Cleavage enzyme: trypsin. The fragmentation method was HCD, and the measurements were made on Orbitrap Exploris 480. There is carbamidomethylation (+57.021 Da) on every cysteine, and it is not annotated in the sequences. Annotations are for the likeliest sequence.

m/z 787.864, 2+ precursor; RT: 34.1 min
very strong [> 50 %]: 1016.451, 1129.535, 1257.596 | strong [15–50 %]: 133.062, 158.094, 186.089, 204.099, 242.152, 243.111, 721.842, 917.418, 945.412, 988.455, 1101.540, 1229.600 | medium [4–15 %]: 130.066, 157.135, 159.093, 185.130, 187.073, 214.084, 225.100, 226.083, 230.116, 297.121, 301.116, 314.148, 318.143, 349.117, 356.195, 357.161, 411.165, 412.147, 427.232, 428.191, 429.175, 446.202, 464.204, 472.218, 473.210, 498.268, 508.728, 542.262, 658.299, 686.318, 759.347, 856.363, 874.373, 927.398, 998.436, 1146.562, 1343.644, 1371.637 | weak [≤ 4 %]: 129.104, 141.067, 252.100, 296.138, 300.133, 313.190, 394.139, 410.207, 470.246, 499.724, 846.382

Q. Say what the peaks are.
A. {"y1": 133.062, "y2": 204.099, "y3": 318.143, "y4": 446.202, "b4": 472.218, "b5": 658.299, "b7": 874.373, "b8": 945.412, "b8++": 473.210, "b9": 1016.451, "b9++": 508.728, "b10": 1129.535, "b11": 1257.596, "b12": 1371.637, "b12++": 686.318, "b13++": 721.842, "y2-H2O": 186.089, "y2-NH3": 187.073, "y3-H2O": 300.133, "y3-NH3": 301.116, "y4-H2O": 428.191, "y4-NH3": 429.175, "y5-NH3": 542.262, "b7-H2O": 856.363, "b8-H2O": 927.398, "b8-H2O++": 464.204, "b9-H2O": 998.436, "b9-H2O++": 499.724, "a7": 846.382, "a8": 917.418, "a9": 988.455, "a10": 1101.540, "a11": 1229.600, "a12": 1343.644, "int. AL-CO": 157.135, "int. AL": 185.130, "int. SAA": 230.116, "int. LQ": 242.152, "int. QN": 243.111, "int. ALQ": 313.190, "int. QNA": 314.148, "int. LQN": 356.195, "int. ALQN": 427.232, "imm W": 159.093}

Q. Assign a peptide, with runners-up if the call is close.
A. GREEWESAALQNAN, probability 99%

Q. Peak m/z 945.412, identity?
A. At m/z 945.412: b8, corresponding to the first 8 residues (GREEWESA), charge 1+.

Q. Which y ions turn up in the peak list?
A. y1, y2, y3 and y4.

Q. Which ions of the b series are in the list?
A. b4, b5, b7, b8, b9, b10, b11, b12 and b13.

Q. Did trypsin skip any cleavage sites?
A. The count is 1, after R2.